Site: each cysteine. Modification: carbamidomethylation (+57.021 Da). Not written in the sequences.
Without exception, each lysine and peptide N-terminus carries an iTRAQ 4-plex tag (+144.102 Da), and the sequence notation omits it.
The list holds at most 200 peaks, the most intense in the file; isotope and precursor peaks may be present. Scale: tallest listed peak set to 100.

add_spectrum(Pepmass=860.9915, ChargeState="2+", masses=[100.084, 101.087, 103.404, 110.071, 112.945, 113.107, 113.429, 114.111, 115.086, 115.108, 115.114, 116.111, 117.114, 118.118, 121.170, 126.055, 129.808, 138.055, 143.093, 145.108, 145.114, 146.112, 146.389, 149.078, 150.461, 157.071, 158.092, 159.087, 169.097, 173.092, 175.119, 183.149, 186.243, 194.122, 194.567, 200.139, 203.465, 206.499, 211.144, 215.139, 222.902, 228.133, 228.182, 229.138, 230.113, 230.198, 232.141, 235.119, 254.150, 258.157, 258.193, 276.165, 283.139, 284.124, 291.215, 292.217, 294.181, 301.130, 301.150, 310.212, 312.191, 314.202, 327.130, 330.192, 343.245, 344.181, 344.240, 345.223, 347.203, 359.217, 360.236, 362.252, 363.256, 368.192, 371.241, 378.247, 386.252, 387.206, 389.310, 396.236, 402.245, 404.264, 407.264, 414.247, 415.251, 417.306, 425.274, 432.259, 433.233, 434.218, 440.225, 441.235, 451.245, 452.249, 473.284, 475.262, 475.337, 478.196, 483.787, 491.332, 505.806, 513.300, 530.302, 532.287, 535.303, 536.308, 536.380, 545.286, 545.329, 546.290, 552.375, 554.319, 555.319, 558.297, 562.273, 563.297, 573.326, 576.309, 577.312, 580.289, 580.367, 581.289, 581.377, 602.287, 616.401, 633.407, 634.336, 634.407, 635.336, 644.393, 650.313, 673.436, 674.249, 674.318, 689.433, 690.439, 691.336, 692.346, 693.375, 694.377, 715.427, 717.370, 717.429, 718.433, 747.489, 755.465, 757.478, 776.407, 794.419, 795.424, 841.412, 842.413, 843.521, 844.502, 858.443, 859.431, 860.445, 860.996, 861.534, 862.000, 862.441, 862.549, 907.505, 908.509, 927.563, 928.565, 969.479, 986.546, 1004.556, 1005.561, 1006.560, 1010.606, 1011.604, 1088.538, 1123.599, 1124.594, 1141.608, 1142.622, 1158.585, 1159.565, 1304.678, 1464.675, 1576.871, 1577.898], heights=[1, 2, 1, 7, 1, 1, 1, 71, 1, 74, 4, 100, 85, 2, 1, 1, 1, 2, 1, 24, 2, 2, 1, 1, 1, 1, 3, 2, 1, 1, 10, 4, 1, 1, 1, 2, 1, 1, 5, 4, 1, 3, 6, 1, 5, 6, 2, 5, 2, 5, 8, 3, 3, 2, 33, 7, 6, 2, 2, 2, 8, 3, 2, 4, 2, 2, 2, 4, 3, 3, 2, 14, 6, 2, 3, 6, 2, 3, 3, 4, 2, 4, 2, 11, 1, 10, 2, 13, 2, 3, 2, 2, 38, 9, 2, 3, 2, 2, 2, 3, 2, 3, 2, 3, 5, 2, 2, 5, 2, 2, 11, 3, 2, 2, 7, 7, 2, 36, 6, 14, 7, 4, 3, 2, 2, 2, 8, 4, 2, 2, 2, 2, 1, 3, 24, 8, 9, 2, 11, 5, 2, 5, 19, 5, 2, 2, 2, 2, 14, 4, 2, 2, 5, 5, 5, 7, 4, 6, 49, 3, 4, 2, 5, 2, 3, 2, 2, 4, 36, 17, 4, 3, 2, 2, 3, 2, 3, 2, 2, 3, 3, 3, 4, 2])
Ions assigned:
291.22 y1+
451.25 y2+
580.29 y3+
693.38 y4+
794.42 y5+
907.51 y6+
1004.56 y7+
1141.61 y8+
1304.68 y9+
417.31 b1+
580.37 b2+
717.43 b3+
927.56 b5+
433.23 y2-H2O+
434.22 y2-NH3+
562.27 y3-H2O+
776.41 y5-H2O+
986.55 y7-H2O+
1123.60 y8-H2O+
1010.61 b6-H2O+
505.81 b6-H2O++
389.31 a1+
552.38 a2+
689.43 a3+
861.00 precursor++
183.15 internal-PL-CO
211.14 internal-PL
215.14 internal-LT
235.12 internal-HP
294.18 internal-PLT-H2O
301.13 internal-YH
312.19 internal-PLT
344.18 internal-TLE
425.27 internal-PLTL
554.32 internal-PLTLE
110.07 imm(H)
145.11 intact tag
114.11 reporter
115.11 reporter
115.11 reporter
116.11 reporter
117.11 reporter
118.12 reporter 13C
146.11 intact tag 13C
292.22 y1+ 13C
452.25 y2+ 13C
555.32 internal-PLTLE 13C
581.29 y3+ 13C
690.44 a3+ 13C
694.38 y4+ 13C
718.43 b3+ 13C
795.42 y5+ 13C
908.51 y6+ 13C
928.57 b5+ 13C
1005.56 y7+ 13C
1006.56 y7+ 13C2
1011.60 b6-H2O+ 13C
1124.59 y8-H2O+ 13C
Interpretation: KYHPLTLECK
Certainty: very high
Mods: only the fixed ones; Elemental formula: C70[13C]9H129N18[15N]3O19S; Mass error: -1.3 ppm; Intensity explained: 62%; Bond coverage: 9 of 9; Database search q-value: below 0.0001; Residues whose order the peaks leave open: none

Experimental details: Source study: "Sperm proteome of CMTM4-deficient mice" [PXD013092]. The sample under study is from Mus musculus. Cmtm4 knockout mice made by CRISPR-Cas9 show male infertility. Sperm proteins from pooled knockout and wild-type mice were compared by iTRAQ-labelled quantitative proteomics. Conditions of this sample: material: sperm; itraq mix: Cmtm4 knockout and wild type. The peptides come from proteins digested with trypsin. The peptides were measured on Q Exactive.